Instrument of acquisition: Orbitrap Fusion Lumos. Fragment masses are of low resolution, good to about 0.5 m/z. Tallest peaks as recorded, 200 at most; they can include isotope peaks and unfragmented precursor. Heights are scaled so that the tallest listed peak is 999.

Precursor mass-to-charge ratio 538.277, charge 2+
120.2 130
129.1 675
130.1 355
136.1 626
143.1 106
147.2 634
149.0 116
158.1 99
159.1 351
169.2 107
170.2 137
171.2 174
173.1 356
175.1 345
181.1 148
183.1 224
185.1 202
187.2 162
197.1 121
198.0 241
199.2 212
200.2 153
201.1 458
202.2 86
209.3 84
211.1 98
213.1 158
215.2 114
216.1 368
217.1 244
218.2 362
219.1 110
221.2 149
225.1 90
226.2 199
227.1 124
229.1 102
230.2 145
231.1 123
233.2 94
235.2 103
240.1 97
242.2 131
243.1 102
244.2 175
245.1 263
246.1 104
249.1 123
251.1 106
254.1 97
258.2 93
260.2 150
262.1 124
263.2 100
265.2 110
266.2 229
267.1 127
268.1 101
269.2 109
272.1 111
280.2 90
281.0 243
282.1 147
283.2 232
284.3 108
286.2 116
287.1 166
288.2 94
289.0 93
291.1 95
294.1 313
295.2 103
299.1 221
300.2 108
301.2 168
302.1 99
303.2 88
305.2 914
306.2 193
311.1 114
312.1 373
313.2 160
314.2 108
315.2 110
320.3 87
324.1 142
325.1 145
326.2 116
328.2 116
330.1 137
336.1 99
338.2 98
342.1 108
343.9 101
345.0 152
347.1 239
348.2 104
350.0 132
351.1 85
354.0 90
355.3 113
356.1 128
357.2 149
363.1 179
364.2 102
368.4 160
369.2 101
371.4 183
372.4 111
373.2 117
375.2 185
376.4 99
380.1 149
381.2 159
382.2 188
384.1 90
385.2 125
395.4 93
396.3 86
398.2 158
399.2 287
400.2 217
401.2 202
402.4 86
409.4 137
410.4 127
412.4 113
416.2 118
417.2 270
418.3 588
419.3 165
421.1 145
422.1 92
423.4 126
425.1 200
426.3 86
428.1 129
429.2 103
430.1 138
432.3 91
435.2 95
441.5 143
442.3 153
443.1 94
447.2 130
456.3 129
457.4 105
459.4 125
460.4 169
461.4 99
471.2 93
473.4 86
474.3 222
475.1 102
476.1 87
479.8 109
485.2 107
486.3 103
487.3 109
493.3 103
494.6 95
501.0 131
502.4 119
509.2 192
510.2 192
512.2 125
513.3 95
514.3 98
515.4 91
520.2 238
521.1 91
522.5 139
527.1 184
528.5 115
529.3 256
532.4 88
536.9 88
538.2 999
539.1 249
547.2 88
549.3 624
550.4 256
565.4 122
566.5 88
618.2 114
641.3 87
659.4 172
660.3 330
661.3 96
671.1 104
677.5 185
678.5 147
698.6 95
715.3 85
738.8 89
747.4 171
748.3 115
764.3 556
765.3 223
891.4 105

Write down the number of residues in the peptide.
10 residues in total.

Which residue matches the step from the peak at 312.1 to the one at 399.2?
The residue matching the gap of 87.1 is serine (S), residue mass 87.0.

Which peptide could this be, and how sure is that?
- [Ammonia-loss]-QSLSQMLSAK (high, 99%)

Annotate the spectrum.
147.2 -> y1 | 218.2 -> y2 | 305.2 -> y3 | 418.3 -> y4 | 549.3 -> y5 | 677.5 -> y6 | 764.3 -> y7 | 312.1 -> b3 | 399.2 -> b4 | 129.1 -> y1-H2O | 294.1 -> b3-H2O | 381.2 -> b4-H2O | 382.2 -> b4-NH3 | 529.3 -> p-H2O++ | 419.3 -> y4 isotope | 550.4 -> y5 isotope | 765.3 -> y7 isotope

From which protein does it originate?
Coatomer subunit beta (Copb1, Q9JIF7), residues 637 to 646.

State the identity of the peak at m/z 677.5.
The annotation at m/z 677.5 is y6, which stands for the last 6 residues (QMLSAK), charge 1+.

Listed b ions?
b3 and b4.

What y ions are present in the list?
y1, y2, y3, y4, y5, y6 and y7.